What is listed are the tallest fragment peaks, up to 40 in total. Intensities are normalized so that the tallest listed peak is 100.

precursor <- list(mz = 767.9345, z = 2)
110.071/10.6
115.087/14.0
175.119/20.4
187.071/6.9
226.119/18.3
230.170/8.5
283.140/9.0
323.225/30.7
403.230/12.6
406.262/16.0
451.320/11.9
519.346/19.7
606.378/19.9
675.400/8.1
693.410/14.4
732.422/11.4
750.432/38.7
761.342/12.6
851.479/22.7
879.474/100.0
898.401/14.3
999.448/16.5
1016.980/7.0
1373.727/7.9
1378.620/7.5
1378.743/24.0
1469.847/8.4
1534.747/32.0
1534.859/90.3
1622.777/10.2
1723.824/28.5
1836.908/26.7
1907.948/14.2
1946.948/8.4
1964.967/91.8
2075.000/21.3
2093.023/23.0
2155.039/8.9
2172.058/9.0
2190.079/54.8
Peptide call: [+304.2071]-ASYLESEK[+304.2071] (confidence 60%)
Observed mass: 1533.854 Da
Interpreted peaks: {"precursor+": 1534.859, "y1+": 451.320}

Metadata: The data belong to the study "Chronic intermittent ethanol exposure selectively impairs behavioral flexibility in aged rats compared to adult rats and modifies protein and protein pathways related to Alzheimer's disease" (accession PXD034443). In terms of species, the sample is from Rattus norvegicus. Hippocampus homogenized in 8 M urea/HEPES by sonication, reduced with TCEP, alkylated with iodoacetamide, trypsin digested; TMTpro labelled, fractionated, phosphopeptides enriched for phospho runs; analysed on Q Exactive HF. Sample details: material: hippocampus; time: young adult (8 weeks old at start); tmt mix: ethanol gavage and water gavage rats; fraction: 23. Proteolysis: trypsin. The instrument used was Q Exactive HF.